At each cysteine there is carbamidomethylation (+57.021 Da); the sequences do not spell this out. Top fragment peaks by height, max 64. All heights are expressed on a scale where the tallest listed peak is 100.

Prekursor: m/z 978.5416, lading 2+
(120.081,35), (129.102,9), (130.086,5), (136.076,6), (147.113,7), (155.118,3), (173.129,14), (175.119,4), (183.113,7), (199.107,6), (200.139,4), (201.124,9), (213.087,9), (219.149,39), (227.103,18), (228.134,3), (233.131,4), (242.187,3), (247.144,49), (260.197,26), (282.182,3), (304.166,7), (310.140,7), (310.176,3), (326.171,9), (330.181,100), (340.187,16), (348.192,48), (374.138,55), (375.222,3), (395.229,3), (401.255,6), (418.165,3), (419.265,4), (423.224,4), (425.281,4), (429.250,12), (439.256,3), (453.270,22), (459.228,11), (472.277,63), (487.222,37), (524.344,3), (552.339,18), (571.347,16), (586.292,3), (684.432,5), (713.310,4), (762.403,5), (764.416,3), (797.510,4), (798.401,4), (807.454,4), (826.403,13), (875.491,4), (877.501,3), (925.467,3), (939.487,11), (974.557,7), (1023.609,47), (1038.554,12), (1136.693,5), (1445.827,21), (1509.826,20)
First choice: FVTVPEM(ox)IPELIVPDLK [almost certain, 99%]
Calculated monoisotopic mass: 1955.0689 Da
Mass error: -0.1 ppm
Backbone bonds with an ion: 12 of 16
Measured neutral mass: 1955.069 Da
Residues the ladder does not order: F1-V2, P5-M7, P9-E10
Peak annotations: {"y1": 147.113, "y2": 260.197, "y3": 375.222, "y4": 472.277, "y5": 571.347, "y6": 684.432, "y7": 797.510, "y9": 1023.609, "y10": 1136.693, "y13": 1509.826, "b2": 247.144, "b3": 348.192, "y1-H2O": 129.102, "y1-NH3": 130.086, "y2-H2O": 242.187, "y13-CH4SO": 1445.827, "b3-H2O": 330.181, "b4-H2O": 429.250, "a2": 219.149, "int. VT-CO": 173.129, "int. VT-H2O": 183.113, "int. PE-CO": 199.107, "int. VT": 201.124, "int. PD": 213.087, "int. PE": 227.103, "int. VPE": 326.171, "int. IPE": 340.187, "int. PEM(ox)": 374.138, "int. IPEL": 453.270, "int. PEM(ox)I": 487.222, "int. PELIV": 552.339, "immonium F": 120.081}

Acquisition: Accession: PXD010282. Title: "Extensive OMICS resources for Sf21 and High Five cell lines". The study's record names Spodoptera frugiperda and Trichoplusia ni. Sample details: strain: Sf21; material: cells; extract: tryptic peptides, high pH reversed-phase prefractionated; method: MaxQuant Andromeda peak list, HCD FTMS. Proteins were digested with trypsin. Multiply charged fragments may be listed at their singly charged m/z, since the data were charge-deconvoluted.